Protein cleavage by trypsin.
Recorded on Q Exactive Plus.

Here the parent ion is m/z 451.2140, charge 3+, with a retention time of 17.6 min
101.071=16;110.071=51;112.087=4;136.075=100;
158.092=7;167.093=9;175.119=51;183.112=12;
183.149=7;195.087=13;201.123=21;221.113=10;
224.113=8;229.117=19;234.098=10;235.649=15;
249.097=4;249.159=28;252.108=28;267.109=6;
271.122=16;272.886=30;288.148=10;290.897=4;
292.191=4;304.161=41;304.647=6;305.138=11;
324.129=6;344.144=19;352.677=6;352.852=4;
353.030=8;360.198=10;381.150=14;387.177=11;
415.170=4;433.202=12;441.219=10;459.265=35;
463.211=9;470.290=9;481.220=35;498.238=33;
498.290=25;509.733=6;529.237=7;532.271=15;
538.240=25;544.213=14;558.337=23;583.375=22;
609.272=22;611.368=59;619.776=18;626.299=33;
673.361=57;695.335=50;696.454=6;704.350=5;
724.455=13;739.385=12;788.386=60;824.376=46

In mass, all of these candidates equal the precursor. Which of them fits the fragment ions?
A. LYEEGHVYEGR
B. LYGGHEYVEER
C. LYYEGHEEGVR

Candidate B. b and y ions matched in the spectrum: 3 for A, 10 for B and 3 for C.

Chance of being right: 99%
What each peak is: 110.071: imm H, 112.087: imm R-17, 136.075: imm Y, 158.092: y1-17, 175.119: y1, 249.159: a2, 252.108: GGH internal, 304.161: y2, 324.129: GHE internal, 381.150: GGHE internal, 415.170: YGGH internal, 433.202: y3, 481.220: y7(2+), 509.733: y8(2+), 529.237: y9-18(2+), 532.271: y4, 538.240: y9(2+), 619.776: y10(2+), 695.335: y5, 824.376: y6
Looks chimeric with: MRPILLQGHER/3 at m/z 450.59, with 288.148: b2, 441.219: y3, 498.238: y4, 611.368: b5, 626.299: y5, 724.455: b6, 739.385: y6